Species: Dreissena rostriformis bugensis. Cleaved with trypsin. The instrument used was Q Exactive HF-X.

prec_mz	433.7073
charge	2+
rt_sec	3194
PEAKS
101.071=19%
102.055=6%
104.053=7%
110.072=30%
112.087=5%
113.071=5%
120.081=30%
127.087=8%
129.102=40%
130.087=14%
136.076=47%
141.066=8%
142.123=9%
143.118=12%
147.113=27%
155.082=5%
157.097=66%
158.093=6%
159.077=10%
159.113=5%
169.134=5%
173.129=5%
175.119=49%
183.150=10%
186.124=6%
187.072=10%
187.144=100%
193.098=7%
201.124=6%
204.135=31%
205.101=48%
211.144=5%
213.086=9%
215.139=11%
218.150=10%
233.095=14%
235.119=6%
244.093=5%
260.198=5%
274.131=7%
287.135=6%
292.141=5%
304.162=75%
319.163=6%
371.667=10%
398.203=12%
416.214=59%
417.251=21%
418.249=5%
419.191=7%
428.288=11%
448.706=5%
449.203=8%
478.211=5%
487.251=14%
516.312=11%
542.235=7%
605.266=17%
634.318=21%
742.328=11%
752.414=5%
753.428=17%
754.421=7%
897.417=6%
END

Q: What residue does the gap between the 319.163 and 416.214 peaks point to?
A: The step is 97.051; proline (P) has residue mass 97.053 and matches it.

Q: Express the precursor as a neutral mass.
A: The expression (m/z − 1.00728) × 2 evaluates to 865.400 Da.

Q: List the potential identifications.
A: TMFAPDGK (99%)

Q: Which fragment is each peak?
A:
  104.05 M immonium
  120.08 F immonium
  129.10 y1-H2O
  130.09 y1-NH3
  147.11 y1
  186.12 y2-H2O
  204.14 y2
  205.10 a2
  233.10 b2
  319.16 y3
  398.20 y4-H2O
  416.21 y4
  487.25 y5
  634.32 y6

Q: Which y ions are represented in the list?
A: y1, y2, y3, y4, y5 and y6.

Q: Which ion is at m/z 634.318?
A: At m/z 634.318: y6, corresponding to the last 6 residues (FAPDGK), charge 1+.